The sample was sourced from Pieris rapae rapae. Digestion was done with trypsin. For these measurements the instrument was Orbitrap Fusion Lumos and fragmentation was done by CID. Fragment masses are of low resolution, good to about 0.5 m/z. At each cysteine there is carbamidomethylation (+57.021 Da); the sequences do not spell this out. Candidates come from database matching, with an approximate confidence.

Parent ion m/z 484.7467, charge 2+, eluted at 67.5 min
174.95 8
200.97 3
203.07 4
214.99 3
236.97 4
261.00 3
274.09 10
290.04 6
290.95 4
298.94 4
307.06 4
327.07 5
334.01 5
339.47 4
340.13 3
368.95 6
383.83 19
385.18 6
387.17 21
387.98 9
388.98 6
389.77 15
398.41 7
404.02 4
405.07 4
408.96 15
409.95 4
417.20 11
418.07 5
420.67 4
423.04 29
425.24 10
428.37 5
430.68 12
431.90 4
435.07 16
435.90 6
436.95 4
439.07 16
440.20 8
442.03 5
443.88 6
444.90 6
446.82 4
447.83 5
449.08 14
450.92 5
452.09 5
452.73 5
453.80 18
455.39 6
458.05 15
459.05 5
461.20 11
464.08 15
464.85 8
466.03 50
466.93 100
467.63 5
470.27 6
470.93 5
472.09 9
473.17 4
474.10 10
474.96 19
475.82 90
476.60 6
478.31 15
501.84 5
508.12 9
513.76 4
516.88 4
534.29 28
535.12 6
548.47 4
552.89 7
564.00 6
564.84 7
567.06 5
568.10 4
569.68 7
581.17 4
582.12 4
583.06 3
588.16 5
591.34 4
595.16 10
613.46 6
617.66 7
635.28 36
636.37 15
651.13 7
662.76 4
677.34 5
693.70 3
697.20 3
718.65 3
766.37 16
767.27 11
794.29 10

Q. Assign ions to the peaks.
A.
y2 +VR 274.09
y3 +L 387.17
y4 +F 534.29
y5 +T 635.28
y6 +M 766.37
y6^2+ 383.83
b2 +SD 203.07
b3 +M 334.01
b4 +T 435.07
b7 +FLV 794.29
precursor-H2O^2+ 475.82
b4 isotope 435.90
y4 isotope 535.12
y5 isotope 636.37

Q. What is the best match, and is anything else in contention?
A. SDMTFLVR
Probability correct: 99%

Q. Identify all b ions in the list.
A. b2, b3, b4 and b7.

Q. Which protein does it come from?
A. Uncharacterized protein (PIBRA_LOCUS6753, A0A9P0TJU5, Pieris brassicae), residues 495 to 502 (shared; other genes: 1).

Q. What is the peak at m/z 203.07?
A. The annotation at m/z 203.07 is b2, which stands for the first 2 residues (SD), charge 1+.